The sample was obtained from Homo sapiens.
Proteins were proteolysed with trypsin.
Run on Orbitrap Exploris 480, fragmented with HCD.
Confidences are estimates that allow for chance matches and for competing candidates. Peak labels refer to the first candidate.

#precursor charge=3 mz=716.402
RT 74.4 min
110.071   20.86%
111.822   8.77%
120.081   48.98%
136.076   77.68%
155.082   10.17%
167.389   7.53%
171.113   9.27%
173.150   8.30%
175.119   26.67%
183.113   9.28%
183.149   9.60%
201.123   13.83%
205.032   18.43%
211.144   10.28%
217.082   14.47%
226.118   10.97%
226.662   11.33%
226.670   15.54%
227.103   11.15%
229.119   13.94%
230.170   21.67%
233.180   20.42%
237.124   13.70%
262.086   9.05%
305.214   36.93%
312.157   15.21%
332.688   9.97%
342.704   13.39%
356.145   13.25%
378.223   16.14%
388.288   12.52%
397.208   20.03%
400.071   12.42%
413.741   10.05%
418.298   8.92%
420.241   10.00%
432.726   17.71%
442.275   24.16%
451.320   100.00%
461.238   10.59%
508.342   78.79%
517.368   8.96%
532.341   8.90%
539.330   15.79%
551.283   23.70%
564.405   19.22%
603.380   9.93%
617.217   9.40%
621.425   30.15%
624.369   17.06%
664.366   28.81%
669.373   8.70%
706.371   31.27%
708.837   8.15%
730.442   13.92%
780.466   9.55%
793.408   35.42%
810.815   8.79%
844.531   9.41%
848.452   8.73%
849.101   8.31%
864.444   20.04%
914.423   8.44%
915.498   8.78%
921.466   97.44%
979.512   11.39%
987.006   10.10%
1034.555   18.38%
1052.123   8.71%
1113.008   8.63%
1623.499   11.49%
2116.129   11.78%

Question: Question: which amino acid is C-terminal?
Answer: Lysine, K.

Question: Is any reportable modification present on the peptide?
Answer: Yes. Modification(s): a TMTpro tag on the N-terminus and a TMTpro tag on K14.

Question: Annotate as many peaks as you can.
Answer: 451.320 is y1 | 921.466 is b6 | 508.342 is y2 | 136.076 is immonium Y | 305.214 is whole tag | 793.408 is b4 | 621.425 is y3 | 664.366 is b3 | 551.283 is b2 | 864.444 is b5 | 1034.555 is b7 | 420.241 is b1

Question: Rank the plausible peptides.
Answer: {"(tmtpro)-DMLEAGILDTYLGK(tmtpro)": "confident, 99%"}

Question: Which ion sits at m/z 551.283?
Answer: m/z 551.283 is b2: the first 2 residues (DM), charge 1+.

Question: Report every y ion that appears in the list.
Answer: y1, y2 and y3.

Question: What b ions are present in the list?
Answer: b1, b2, b3, b4, b5, b6 and b7.